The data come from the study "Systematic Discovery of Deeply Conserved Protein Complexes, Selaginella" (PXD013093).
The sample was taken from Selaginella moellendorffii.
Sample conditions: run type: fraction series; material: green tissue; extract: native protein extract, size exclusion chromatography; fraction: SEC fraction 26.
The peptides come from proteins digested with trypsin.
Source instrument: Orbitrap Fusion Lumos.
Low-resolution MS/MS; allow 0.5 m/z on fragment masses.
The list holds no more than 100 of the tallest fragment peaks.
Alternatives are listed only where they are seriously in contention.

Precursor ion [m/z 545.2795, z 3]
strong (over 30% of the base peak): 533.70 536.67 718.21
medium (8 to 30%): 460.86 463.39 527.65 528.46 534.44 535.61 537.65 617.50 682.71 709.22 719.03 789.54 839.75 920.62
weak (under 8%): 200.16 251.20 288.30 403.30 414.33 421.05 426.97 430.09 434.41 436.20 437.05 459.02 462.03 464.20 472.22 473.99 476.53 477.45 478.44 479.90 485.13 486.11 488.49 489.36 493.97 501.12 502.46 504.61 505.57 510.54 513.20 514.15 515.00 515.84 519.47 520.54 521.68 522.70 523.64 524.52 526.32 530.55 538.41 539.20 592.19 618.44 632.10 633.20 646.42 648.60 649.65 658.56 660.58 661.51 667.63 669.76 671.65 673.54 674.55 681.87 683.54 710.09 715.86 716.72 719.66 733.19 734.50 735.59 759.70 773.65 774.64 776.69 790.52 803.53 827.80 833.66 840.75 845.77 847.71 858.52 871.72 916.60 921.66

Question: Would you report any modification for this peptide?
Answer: No.

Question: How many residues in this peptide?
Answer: It has 15 residues.

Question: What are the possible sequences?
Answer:
- AQATDHYAQLTVTSK: 0.85

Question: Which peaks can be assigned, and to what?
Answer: 200.16 b2 | 434.41 y4 | 682.71 y12 2+ | 718.21 y13 2+ | 858.52 b8

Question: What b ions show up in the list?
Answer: b2 and b8.